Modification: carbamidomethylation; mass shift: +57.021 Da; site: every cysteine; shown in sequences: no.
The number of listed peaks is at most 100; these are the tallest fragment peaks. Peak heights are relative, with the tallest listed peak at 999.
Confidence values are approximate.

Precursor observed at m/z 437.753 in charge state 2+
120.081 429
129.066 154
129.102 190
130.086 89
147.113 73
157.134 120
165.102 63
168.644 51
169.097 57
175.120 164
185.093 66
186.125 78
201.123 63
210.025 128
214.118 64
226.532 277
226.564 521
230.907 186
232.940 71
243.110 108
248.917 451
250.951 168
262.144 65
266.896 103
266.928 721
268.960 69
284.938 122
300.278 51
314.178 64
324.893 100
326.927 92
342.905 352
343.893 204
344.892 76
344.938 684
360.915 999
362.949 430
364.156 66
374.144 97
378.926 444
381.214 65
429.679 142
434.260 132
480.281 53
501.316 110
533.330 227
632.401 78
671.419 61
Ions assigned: b2 129.066 | y1-H2O 129.102 | y1-NH3 130.086 | y1 147.113 | b3 243.110 | y4 434.260 | y5 533.330 | y6 632.401
ID: GANVVSSLK
Probability correct: 90%
Molecular formula: C37H67N11O13; Calculated monoisotopic mass: 873.4920 Da; Backbone bonds with an ion: 5 of 8; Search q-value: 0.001; Measured neutral mass: 873.491 Da

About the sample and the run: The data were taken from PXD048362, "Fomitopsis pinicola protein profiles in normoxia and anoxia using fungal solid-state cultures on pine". Sample species: Fomitopsis pinicola. Cleavage enzyme: trypsin. The mass spectrometer was Orbitrap Exploris 480.